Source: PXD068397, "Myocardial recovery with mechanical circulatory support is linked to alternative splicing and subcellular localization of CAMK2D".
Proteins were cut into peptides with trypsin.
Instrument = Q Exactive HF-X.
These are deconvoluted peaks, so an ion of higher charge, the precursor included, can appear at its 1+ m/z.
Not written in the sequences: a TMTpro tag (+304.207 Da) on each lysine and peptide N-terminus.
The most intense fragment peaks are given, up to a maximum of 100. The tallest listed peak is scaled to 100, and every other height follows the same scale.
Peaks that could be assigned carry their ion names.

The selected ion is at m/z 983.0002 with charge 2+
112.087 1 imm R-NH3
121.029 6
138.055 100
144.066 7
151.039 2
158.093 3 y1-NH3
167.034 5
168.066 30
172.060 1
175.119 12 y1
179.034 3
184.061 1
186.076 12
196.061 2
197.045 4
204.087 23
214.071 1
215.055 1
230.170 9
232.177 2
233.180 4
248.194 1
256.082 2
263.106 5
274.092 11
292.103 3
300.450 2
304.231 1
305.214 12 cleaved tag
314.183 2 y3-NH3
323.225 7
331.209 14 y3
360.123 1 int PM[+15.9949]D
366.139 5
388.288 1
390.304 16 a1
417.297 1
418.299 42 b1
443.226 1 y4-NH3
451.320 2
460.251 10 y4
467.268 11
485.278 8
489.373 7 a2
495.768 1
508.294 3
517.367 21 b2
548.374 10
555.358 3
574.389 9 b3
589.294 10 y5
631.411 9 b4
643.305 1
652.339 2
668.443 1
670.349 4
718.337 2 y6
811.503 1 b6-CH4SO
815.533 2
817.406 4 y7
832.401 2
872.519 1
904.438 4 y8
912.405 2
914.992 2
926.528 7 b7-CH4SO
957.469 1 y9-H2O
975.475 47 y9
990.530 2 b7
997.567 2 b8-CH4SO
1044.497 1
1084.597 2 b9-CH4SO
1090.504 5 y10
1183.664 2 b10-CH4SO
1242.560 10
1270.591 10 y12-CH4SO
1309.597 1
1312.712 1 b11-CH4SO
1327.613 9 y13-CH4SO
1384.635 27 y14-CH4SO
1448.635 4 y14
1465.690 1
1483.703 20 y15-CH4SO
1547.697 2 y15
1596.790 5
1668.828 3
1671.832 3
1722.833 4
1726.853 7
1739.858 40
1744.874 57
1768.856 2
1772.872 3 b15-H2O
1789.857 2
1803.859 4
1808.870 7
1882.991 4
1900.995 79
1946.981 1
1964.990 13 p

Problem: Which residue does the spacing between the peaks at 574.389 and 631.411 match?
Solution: The spacing comes out at 57.022. That corresponds to glycine (G), residue mass 57.021.

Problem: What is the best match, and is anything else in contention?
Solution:
1. LVGGPM[+15.9949]DASVEEEGVR, firm

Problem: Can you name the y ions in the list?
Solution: y1, y3, y4, y5, y6, y7, y8, y9, y10, y14 and y15.

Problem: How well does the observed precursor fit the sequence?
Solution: The calculated value is m/z 982.9995, and the resulting error is +0.7 ppm.